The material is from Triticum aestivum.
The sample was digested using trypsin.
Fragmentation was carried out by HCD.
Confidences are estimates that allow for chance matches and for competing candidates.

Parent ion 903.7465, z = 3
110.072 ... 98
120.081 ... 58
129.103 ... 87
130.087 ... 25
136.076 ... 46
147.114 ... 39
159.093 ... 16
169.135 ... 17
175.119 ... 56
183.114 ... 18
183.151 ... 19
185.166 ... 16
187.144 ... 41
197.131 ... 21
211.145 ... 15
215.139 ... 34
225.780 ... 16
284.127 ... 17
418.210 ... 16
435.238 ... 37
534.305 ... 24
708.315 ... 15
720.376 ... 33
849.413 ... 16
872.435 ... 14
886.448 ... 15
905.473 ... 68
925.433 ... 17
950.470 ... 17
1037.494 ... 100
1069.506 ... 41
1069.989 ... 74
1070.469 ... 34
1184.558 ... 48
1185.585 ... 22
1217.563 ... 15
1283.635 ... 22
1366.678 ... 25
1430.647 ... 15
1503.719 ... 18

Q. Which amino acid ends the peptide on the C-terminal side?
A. Arginine (R).

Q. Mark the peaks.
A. {"175.119": "y1 +R", "435.238": "y3 +PY", "534.305": "y4 +V", "720.376": "y6 +GE", "849.413": "y7 +E", "950.470": "y8 +T", "1037.494": "y9 +S", "1184.558": "y10 +F", "1283.635": "y11 +V", "1430.647": "y12 +M[+15.9949]", "1069.506": "y18²⁺", "215.139": "b2 +LT", "418.210": "y3-NH3", "1503.719": "y13-CH4SO", "197.131": "b2-H2O", "187.144": "a2", "284.127": "internal PGE", "708.315": "internal PGETWH", "110.072": "imm H", "120.081": "imm F", "136.076": "imm Y", "159.093": "imm W"}

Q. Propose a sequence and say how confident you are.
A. LTGDNAPGETWHM[+15.9949]VFSTEGEVPYR
Conf.: 0.99